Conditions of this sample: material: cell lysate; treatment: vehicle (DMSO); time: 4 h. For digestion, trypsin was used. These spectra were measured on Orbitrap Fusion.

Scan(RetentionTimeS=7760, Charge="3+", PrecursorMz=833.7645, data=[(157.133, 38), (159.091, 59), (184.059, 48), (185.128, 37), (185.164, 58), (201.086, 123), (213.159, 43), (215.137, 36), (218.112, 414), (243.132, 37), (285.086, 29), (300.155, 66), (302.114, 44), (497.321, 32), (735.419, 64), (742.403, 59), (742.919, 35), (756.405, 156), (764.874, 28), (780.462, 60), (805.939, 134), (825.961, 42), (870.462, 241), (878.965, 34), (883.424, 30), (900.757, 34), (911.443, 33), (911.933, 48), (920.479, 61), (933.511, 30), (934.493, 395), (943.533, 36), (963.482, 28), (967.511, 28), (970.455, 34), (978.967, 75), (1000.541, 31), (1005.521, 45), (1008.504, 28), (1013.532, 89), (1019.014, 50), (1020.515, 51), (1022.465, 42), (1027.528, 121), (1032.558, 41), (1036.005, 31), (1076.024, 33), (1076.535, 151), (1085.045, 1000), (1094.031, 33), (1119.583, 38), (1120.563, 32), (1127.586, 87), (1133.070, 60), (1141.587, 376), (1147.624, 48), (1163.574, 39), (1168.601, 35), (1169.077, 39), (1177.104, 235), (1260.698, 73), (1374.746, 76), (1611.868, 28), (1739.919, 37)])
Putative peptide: LVGARPSVYGFLNHVEQWDIAQ
Estimated probability: 99%
Mods: none | Molecular formula: C115H171N31O32 | Share of listed intensity explained: 75% | Backbone bonds with an ion: 16 of 21 | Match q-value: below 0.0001 | Source protein: ABC transporter substrate-binding protein (WMQ36_07965, A0ABV1D586) | Residues: 533-554 | Organism: Enterocloster hominis | Residues the ladder does not order: L1-V2, G3-R5, P6-V8
Explained peaks: IA-CO internal 157.13, Imm-W 159.09, IA internal 185.13, a2 185.16, y2-NH3 201.09, b2 213.16, y2 218.11, DIA internal 300.16, WD internal 302.11, b5 497.32, b14^2 756.41, b8 780.46, b15^2 805.94, b16^2 870.46, b17^2 934.49, b9 943.53, y8-H2O 970.46, b10 1000.54, b18-NH3^2 1019.01, b18^2 1027.53, b19-H2O^2 1076.02, b19-NH3^2 1076.54, b19^2 1085.05, b20-NH3^2 1133.07, b20^2 1141.59, b11 1147.62, b21-NH3^2 1168.60, b21^2 1177.10, b12 1260.70, b13 1374.75, b16 1739.92